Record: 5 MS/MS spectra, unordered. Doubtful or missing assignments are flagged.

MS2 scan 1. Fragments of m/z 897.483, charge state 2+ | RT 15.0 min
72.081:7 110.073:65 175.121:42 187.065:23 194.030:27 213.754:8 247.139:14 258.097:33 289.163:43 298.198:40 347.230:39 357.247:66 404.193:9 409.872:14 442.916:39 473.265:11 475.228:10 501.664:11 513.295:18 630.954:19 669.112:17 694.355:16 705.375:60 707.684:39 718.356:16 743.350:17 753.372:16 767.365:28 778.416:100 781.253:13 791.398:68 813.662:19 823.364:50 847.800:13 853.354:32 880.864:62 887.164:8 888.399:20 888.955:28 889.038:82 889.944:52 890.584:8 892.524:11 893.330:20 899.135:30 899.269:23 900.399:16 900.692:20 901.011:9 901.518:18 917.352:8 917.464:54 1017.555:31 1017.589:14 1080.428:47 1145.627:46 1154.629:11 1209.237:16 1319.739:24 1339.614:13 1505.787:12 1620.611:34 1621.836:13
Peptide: VLGDAGHKVTVLEADNR
Reliability: high
Share of listed intensity explained: 29%; Taxon: Equus caballus; Stretches of unproven order: V1-L2, G3-D4, A5-K8, T10-E13
Identified fragments: 72.081: immonium V, 110.073: immonium H, 175.121: y1, 289.163: y2, 404.193: y3, 475.228: y4, 705.375: y13²⁺, 778.416: b8, 791.398: y15²⁺, 888.955: precursor-NH3²⁺, 917.464: y8, 1319.739: b13, 1505.787: b15

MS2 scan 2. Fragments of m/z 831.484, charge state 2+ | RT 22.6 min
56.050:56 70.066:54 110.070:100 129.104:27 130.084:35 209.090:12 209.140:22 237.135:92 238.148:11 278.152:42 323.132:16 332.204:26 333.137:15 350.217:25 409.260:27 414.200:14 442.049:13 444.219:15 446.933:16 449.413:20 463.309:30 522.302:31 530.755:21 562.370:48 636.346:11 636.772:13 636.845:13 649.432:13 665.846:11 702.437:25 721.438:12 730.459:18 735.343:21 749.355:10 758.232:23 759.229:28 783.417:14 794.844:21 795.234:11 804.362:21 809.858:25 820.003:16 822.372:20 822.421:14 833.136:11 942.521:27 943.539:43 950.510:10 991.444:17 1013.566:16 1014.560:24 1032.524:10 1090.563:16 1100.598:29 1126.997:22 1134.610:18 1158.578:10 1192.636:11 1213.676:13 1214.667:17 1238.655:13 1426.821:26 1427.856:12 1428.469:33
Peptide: HVIVLSAPDTVLIER
Reliability: high
Share of listed intensity explained: 33%; Taxon: Equus caballus; Stretches of unproven order: H1-V2, P8-D9, T10-R15
Identified fragments: 70.066: immonium P, 110.070: immonium H, 209.140: a2, 237.135: b2, 332.204: b3-H2O, 350.217: b3, 562.370: b5, 702.437: b7-H2O, 730.459: y6, 942.521: y8, 1013.566: y9, 1100.598: y10, 1213.676: y11

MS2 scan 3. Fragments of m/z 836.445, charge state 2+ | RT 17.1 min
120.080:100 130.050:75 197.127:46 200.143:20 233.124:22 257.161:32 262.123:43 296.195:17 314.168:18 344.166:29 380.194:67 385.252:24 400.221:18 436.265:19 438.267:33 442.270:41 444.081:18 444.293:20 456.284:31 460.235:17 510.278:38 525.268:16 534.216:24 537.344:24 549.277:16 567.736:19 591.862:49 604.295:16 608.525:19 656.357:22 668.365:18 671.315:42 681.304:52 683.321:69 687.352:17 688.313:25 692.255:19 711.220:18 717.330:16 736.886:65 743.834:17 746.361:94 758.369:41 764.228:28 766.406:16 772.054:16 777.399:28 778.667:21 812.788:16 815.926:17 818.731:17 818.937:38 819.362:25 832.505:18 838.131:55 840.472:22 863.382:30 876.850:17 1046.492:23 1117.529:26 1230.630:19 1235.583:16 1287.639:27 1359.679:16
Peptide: VTIAGLAGKDPVQC[Carbamidomethyl]SR
Reliability: fairly high
Share of listed intensity explained: 15%; Taxon: Equus caballus; Stretches of unproven order: V1-A4, G8-D10, P11-R16
Identified fragments: 296.195: b3-H2O, 385.252: b4, 442.270: b5, 537.344: b6-H2O, 746.361: y6, 1046.492: y9, 1117.529: y10, 1230.630: y11, 1287.639: y12

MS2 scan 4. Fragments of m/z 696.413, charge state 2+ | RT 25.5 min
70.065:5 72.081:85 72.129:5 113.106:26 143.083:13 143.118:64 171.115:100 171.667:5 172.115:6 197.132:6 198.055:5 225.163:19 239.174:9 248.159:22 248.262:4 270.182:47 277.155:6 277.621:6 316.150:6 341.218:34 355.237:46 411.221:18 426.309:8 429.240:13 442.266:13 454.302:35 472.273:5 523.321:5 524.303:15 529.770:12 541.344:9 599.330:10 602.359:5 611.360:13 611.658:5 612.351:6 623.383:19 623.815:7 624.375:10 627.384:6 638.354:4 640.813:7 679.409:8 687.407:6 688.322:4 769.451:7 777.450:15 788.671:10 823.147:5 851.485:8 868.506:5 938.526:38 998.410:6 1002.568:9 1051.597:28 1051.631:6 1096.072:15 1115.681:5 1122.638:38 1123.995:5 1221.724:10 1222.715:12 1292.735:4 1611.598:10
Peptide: VAVALSDLVIYTK
Reliability: high
Share of listed intensity explained: 69%; Stretches of unproven order: D7-L8, T12-K13
Identified fragments: 72.081: immonium V, 143.118: a2, 171.115: b2, 248.159: y2, 270.182: b3, 277.155: int IY, 316.150: int LSD, 341.218: b4, 355.237: int AVAL, 411.221: y3, 426.309: a5, 454.302: b5, 523.321: b6-H2O, 524.303: y4, 541.344: b6, 602.359: y11-H2O²⁺, 611.360: y11²⁺, 623.383: y5, 638.354: b7-H2O, 687.407: precursor-H2O²⁺, 769.451: b8, 851.485: y7, 868.506: b9, 938.526: y8, 1051.597: y9, 1122.638: y10, 1221.724: y11, 1292.735: y12

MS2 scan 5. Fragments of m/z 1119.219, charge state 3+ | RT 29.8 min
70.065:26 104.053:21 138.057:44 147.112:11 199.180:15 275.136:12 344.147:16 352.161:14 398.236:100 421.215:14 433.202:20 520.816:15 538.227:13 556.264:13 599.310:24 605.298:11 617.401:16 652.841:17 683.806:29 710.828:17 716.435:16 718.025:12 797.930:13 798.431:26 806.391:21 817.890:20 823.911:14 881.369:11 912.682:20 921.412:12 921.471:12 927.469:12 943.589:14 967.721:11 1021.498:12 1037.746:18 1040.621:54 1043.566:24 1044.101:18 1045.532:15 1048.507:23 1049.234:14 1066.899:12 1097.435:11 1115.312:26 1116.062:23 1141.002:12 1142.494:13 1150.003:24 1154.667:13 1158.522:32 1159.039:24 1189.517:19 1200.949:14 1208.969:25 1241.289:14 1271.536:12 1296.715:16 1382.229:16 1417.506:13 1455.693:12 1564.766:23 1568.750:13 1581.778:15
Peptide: TKPGC[Carbamidomethyl]SMLEIWDVEDPSNAANPPLC[Carbamidomethyl]SILLK
Reliability: low
Identified fragments: 70.065: immonium P, 104.053: immonium M, 147.112: y1, 520.816: y9²⁺, 797.930: y15²⁺, 921.412: b16-NH3²⁺, 1040.621: y9, 1150.003: b21-NH3²⁺, 1154.667: y10, 1158.522: b21²⁺

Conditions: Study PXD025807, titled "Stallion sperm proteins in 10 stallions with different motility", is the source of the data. The sample material stems from Equus caballus. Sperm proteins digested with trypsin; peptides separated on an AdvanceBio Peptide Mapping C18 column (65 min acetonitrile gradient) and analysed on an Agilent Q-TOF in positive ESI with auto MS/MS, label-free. Protease for the digest: trypsin. Fragmentation was done with CID.